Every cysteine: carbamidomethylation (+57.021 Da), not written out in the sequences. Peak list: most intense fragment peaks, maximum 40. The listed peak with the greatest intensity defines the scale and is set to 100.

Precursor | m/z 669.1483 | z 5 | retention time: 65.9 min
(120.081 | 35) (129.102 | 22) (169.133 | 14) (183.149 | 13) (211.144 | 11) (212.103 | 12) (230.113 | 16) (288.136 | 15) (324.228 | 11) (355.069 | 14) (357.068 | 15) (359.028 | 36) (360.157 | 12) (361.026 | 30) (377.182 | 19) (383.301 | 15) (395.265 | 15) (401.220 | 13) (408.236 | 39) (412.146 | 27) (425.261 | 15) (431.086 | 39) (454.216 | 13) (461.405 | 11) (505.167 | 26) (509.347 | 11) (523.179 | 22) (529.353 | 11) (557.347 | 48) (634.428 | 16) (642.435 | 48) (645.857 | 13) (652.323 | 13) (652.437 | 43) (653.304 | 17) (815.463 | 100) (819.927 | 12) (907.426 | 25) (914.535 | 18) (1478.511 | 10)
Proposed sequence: ATGM[Oxidation]TDADFGKPIIAVVNSFTQFVPGHVHLR
Estimated confidence: 60%
Next best: none found
Identified fragments: y3 425.261; y7 815.463; y7++ 408.236; y8 914.535; y11++ 645.857; y14++ 819.927; b3 230.113; b3-H2O 212.103; PII internal 324.228; FTQ internal 377.182; PIIA internal 395.265; FVPG internal 401.220; imm F 120.081

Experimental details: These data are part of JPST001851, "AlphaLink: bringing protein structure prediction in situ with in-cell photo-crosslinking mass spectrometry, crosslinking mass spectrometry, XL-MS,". The sample derives from Escherichia coli. Escherichia coli K12 cells were grown with the photo-reactive amino acid photo-leucine and UV crosslinked in vivo; the membrane fraction was digested and crosslinked peptides enriched by strong cation exchange and size-exclusion chromatography. The crosslinks serve as distance restraints for AlphaLink, a modified AlphaFold2 that integrates experimental contacts into structure prediction. Sample details: run type: fraction series; strain: K12; material: cells; treatment: photo-leucine labelling and in-cell UV crosslinking; dose: 0.75 mM photo-leucine; time: 22 h growth; medium: M9 minimal medium with 0.2% glucose; extract: membrane fraction, crosslinked peptides enriched by SCX and SEC; fraction: SCX20_SEC6. Cleavage enzyme: trypsin. The mass spectrometer was Orbitrap Fusion Lumos.